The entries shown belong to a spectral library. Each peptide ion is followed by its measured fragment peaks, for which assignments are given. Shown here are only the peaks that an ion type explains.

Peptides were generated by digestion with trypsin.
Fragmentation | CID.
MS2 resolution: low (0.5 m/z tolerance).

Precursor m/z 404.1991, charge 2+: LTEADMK
129.11|3 y1-H2O+,
147.12|2 y1+,
187.09|15 a2+,
197.11|3 b2-H2O+,
215.10|20 b2+,
260.22|4 y2-H2O+,
278.19|44 y2+,
326.15|7 b3-H2O+,
415.24|2 b4+,
464.24|12 y4+,
502.23|3 a5+,
512.21|30 b5-H2O+,
513.20|7 b5-H2O+ isotope,
530.22|24 b5+,
531.20|8 b5+ isotope,
575.26|4 y5-H2O+,
593.22|100 y5+,
594.22|18 y5+ isotope,
694.33|26 y6+,
695.34|7 y6+ isotope
Estimated confidence: 0.99

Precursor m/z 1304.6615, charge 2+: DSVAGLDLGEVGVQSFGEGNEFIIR
548.39|6 y4+,
753.48|4 b8-H2O+,
791.55|6 y6+,
848.60|18 y7+,
849.53|5 y7+ isotope,
957.53|7 b10+,
977.70|6 y8+,
1033.77|5 y19++,
1034.57|47 y9+,
1035.58|13 y9+ isotope,
1056.59|13 b11+,
1057.60|4 b11+ isotope,
1095.56|6 b12-H2O+,
1113.65|7 b12+,
1114.73|4 b12+ isotope,
1118.54|12 y21++,
1154.22|10 y22++,
1181.59|13 y10+,
1182.60|4 y10+ isotope,
1212.69|9 b13+,
1213.67|7 b13+ isotope,
1340.71|4 b14+,
1378.75|7 y12-H2O+,
1379.82|13 y12-NH3+,
1380.76|5 y12-NH3+ isotope,
1396.78|54 y12+,
1397.73|19 y12+ isotope,
1427.82|6 b15+,
1495.82|17 y13+,
1496.89|7 y13+ isotope,
1534.86|4 y14-H2O+,
1535.78|6 y14-NH3+,
1552.84|100 y14+,
1553.83|49 y14+ isotope,
1556.96|9 b16-H2O+,
1574.80|6 b16+,
1651.91|27 y15+,
1652.95|13 y15+ isotope,
1780.94|6 y16+,
1782.00|5 y16+ isotope,
1838.09|25 y17+,
1839.08|13 y17+ isotope
Estimated confidence: 0.90

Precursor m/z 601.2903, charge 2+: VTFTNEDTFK
201.11|9 b2+,
294.22|4 y2+,
330.20|11 b3-H2O+,
395.25|11 y3+,
396.35|3 y3+ isotope,
431.26|3 b4-H2O+,
449.34|4 b4+,
510.17|17 y4+,
511.04|4 y4+ isotope,
639.31|14 y5+,
640.33|5 y5+ isotope,
675.31|6 b6-NH3+,
692.35|2 b6+,
753.34|57 y6+,
754.32|15 y6+ isotope,
807.22|4 b7+,
836.33|4 y7-H2O+,
854.38|57 y7+,
855.38|16 y7+ isotope,
908.37|3 b8+,
983.40|11 y8-H2O+,
1001.44|100 y8+,
1002.43|47 y8+ isotope,
1084.47|3 y9-H2O+,
1102.49|10 y9+,
1103.51|4 y9+ isotope
Estimated confidence: 0.99